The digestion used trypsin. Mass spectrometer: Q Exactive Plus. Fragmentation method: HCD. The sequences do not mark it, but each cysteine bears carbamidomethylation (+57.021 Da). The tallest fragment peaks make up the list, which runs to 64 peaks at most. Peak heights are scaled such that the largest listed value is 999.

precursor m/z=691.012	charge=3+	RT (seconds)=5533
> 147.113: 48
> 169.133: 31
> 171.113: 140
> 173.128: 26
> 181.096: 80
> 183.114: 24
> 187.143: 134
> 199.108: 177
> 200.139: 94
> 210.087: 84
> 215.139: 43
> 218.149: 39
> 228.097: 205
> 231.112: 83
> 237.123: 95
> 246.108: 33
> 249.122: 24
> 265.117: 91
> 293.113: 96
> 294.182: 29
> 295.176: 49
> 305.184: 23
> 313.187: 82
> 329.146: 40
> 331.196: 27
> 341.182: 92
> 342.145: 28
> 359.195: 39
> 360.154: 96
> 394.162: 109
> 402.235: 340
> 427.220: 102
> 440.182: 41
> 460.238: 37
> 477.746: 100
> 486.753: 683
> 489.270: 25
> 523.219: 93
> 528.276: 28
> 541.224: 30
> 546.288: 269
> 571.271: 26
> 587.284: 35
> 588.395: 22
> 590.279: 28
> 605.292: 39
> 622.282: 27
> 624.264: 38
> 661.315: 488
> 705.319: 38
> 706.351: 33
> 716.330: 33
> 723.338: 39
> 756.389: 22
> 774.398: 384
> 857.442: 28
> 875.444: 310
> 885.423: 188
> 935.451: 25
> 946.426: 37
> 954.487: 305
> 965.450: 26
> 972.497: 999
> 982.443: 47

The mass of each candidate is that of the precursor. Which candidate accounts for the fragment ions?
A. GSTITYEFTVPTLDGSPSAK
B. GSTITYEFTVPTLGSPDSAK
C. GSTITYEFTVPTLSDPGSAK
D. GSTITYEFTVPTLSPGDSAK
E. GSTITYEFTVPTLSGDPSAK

A, peptide GSTITYEFTVPTLDGSPSAK.

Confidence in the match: near certain, 99%
Peaks accounted for: {"y1": 147.11, "int PT-CO": 171.11, "int PT-H2O": 181.10, "int TI-CO": 187.14, "int PT": 199.11, "y2-H2O": 200.14, "int TI": 215.14, "y2": 218.15, "b3-H2O": 228.10, "int FT-H2O": 231.11, "int TY-CO": 237.12, "b3": 246.11, "int FT": 249.12, "int TY": 265.12, "int YE": 293.11, "y3": 305.18, "int GSPS": 329.15, "a4": 331.20, "b4-H2O": 341.18, "b4": 359.20, "int TYE": 394.16, "y4": 402.24, "int PTLD": 427.22, "int YEF": 440.18, "b5": 460.24, "y10-H2O^2": 477.75, "y10^2": 486.75, "y5": 489.27, "y6-H2O": 528.28, "y6": 546.29, "int PTLDGS": 571.27, "b6-H2O": 605.29, "y7": 661.32, "y8-H2O": 756.39, "y8": 774.40, "y9-H2O": 857.44, "y9": 875.44, "y10-H2O": 954.49, "y10": 972.50, "b9-H2O": 982.44}